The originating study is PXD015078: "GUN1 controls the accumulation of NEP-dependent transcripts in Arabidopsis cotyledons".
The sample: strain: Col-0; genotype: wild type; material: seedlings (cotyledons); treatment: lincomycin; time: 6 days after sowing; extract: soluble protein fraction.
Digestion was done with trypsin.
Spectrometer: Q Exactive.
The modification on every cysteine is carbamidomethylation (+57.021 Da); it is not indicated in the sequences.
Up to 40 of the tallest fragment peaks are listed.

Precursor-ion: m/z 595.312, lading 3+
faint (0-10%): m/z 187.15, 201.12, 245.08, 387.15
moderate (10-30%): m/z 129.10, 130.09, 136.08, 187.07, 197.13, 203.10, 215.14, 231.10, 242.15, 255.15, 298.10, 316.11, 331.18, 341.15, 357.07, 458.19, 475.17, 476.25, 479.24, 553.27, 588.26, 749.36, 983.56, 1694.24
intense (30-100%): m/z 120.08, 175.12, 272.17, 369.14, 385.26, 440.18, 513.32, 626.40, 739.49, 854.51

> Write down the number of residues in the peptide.
Number of residues: 16.

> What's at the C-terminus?
The residue is arginine (R).

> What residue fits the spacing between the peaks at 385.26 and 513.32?
Subtraction gives 128.06, which matches the residue mass of glutamine (Q) (128.06).

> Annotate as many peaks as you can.
513.32 is y4 | 626.40 is y5 | 272.17 is y2 | 385.26 is y3 | 369.14 is b4-H2O | 854.51 is y7 | 440.18 is b5-H2O | 739.49 is y6 | 175.12 is y1 | 298.10 is b3-H2O | 231.10 is int TE | 983.56 is y8 | 458.19 is b5 | 255.15 is y2-NH3 | 187.07 is int DA | 242.15 is int LQ | 215.14 is int IT | 197.13 is int IT-H2O | 316.11 is b3 | 203.10 is int TE-CO | 387.15 is b4 | 187.15 is int IT-CO | 245.08 is b2

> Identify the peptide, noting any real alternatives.
EDAAAITEEDLLQIPR (secure, 99%)